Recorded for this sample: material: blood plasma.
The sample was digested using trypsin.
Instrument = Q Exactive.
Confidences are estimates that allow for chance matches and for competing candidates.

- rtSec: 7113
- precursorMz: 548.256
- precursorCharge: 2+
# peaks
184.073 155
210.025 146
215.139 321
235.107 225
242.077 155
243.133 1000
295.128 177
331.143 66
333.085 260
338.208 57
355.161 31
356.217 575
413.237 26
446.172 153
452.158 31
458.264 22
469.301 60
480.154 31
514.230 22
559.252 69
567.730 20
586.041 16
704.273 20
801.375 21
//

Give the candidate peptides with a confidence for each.
1. IELLGC[+57.0215]DFE, 0.99

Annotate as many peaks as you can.
243.133 = b2, 356.217 = b3, 215.139 = a2, 333.085 = GC[+57.0215]D internal, 295.128 = y2, 446.172 = LGC[+57.0215]D internal, 331.143 = LGC[+57.0215] internal, 469.301 = b4, 338.208 = b3-H2O, 480.154 = GC[+57.0215]DF internal, 413.237 = ELLG internal, 801.375 = b7

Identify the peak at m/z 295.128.
The m/z 295.128 peak is y2, meaning the last 2 residues (FE), charge 1+.

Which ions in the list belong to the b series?
b2, b3, b4 and b7.

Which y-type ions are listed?
y2.